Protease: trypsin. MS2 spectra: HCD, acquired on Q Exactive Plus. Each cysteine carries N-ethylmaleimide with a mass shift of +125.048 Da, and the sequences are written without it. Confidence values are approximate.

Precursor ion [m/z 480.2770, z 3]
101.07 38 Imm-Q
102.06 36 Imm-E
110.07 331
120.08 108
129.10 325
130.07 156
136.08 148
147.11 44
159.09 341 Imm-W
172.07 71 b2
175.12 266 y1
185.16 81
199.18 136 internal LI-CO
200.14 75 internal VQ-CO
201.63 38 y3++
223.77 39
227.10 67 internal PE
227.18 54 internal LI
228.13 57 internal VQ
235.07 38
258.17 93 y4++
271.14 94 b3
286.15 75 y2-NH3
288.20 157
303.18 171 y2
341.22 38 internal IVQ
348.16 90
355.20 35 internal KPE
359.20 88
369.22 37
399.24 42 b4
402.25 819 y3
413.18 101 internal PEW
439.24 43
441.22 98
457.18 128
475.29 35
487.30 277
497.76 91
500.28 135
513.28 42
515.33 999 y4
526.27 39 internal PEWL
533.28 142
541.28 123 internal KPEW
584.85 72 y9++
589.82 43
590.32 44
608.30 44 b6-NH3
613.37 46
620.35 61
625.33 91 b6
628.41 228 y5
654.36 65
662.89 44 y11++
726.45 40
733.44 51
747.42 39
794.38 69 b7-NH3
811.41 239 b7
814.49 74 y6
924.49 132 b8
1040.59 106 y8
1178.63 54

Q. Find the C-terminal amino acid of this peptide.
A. Arginine [R].

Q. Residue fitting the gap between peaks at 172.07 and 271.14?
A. The gap amounts to 99.07; the matching residue is valine (V) at residue mass 99.07.

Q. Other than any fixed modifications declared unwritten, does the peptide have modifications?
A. No reportable modification.

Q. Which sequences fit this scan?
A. NGVKPEWLIVQR (confident, 99%)

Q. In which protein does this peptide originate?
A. Chromodomain-helicase-DNA-binding protein Mi-2 homolog (Mi-2, O97159), residues 605 to 616 (not unique: other genes encoding it, 1).

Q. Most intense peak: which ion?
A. m/z 515.33 is y4: the last 4 residues (IVQR), charge 1+.

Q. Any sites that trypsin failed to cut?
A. Zero missed sites.